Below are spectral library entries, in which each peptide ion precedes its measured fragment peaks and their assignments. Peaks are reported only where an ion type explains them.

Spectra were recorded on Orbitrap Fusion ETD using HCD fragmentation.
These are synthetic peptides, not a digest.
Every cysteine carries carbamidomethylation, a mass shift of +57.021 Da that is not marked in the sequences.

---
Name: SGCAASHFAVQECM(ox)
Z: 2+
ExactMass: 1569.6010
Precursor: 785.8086
x: [101.07, 110.07, 133.04, 166.05, 258.11, 262.08, 272.07, 290.08, 305.09, 308.07, 326.08, 357.18, 418.14, 437.11, 443.21, 455.13, 558.75, 565.17, 566.16, 583.19, 643.27, 653.25, 671.26, 682.26, 790.33, 818.32, 861.37, 889.36, 960.43, 988.43, 1116.49, 1124.45, 1228.50, 1245.53, 1405.56]
abundance: [3, 3, 24, 83, 4, 8, 4, 10, 8, 14, 100, 3, 9, 26, 3, 13, 3, 24, 8, 16, 3, 11, 12, 8, 9, 36, 5, 63, 11, 91, 44, 4, 4, 39, 8]
assignment: ["Imm-Q", "Imm-H", "Imm-C(cam)", "y1", "internal QE", "y2-CH4SO", "internal EC-H2O", "internal EC", "b3", "y2-H2O", "y2", "internal VQE", "internal QEC", "y3-H2O", "internal ASHF", "y3", "b11^2", "y4-H2O", "y4-NH3", "y4", "a7", "b7-H2O", "b7", "y5", "a8", "b8", "a9", "b9", "a10", "b10", "b11", "y9", "b12-NH3", "b12", "b13"]
Confidence: 0.98

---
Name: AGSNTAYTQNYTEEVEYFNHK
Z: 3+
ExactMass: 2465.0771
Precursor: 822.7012
x: [129.07, 136.08, 216.10, 284.17, 312.13, 330.14, 360.14, 398.21, 413.18, 431.19, 484.21, 485.20, 507.22, 545.28, 648.28, 708.35, 837.38, 838.40, 842.37, 850.89, 901.40, 936.46, 974.43, 982.93, 983.44, 1018.46, 1018.96, 1065.50, 1194.53, 1295.58, 1572.69]
abundance: [23, 86, 33, 25, 24, 20, 23, 42, 33, 20, 40, 32, 29, 47, 29, 72, 81, 44, 54, 21, 60, 67, 27, 65, 100, 41, 57, 63, 50, 78, 21]
assignment: ["b2", "Imm-Y", "b3", "y2", "b4-H2O", "b4", "internal TEE", "y3", "b5-H2O", "b5", "b6-H2O", "b6-NH3", "internal YTQN", "y4", "y10^2", "y5", "y6", "y6 13C", "y13-NH3^2", "y13^2", "y14^2", "y7", "y15-NH3^2", "y15^2", "y15^2 13C", "y16^2", "y16^2 13C", "y8", "y9", "y10", "y12"]
Confidence: 0.99

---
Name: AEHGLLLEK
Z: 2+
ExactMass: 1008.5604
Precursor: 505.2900
x: [102.06, 110.07, 129.10, 130.09, 143.12, 147.11, 171.11, 173.09, 195.09, 201.09, 239.11, 258.15, 267.11, 276.15, 284.20, 320.13, 338.15, 389.24, 395.17, 405.25, 421.25, 460.77, 469.77, 496.28, 502.33, 508.25, 615.41, 621.34, 672.43, 734.42, 809.49, 863.47]
abundance: [12, 42, 33, 16, 4, 34, 3, 19, 6, 8, 4, 15, 5, 14, 4, 10, 17, 9, 7, 100, 6, 14, 6, 5, 6, 11, 5, 20, 42, 14, 19, 8]
assignment: ["Imm-E", "Imm-H", "y1-H2O", "y1-NH3", "internal GL-CO", "y1", "internal GL", "a2", "internal HG", "b2", "internal EH-CO", "y2-H2O", "internal EH", "y2", "internal GLL", "b3-H2O", "b3", "y3", "b4", "y7^2", "internal HGLL", "y8-H2O^2", "y8^2", "prec-H2O^2", "y4", "b5", "y5", "b6", "y6", "b7", "y7", "b8"]
Confidence: 0.99

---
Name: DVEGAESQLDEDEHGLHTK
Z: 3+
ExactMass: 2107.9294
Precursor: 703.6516
x: [102.05, 110.07, 129.10, 147.11, 187.07, 187.11, 215.10, 216.10, 229.12, 248.16, 258.11, 344.15, 385.22, 555.33, 647.31, 692.38, 711.35, 754.85, 810.37, 819.37, 854.90, 874.39, 883.40, 936.45, 938.92, 947.92, 1065.51, 1180.53, 1293.61]
abundance: [5, 6, 12, 6, 5, 100, 44, 6, 5, 5, 5, 10, 10, 10, 14, 5, 10, 33, 18, 28, 21, 10, 49, 5, 32, 52, 9, 17, 13]
assignment: ["Imm-E", "Imm-H", "y1-H2O", "y1", "internal EG", "a2", "b2", "internal SQ", "internal VE", "y2", "internal EGA", "b3", "y3", "y5", "y11^2", "y6", "y12^2", "y13^2", "y14-H2O^2", "y14^2", "y15^2", "y16-H2O^2", "y16^2", "y8", "y17-H2O^2", "y17^2", "y9", "y10", "y11"]
Confidence: 0.99

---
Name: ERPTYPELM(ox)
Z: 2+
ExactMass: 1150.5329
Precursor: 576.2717
x: [102.05, 136.08, 166.05, 215.14, 227.10, 269.12, 279.14, 286.15, 484.25, 505.23, 544.27, 619.32, 629.30, 647.31, 705.35, 845.42, 873.41, 958.50, 986.50]
abundance: [15, 31, 97, 16, 18, 8, 64, 17, 5, 41, 22, 23, 6, 65, 5, 15, 100, 14, 60]
assignment: ["a1", "Imm-Y", "y1", "y2-CH4SO", "internal PE", "b2-NH3", "y2", "b2", "b4", "y4", "prec-CH4SO^2", "a5", "b5-H2O", "b5", "y6-CH4SO", "a7", "b7", "a8", "b8"]
Confidence: 0.90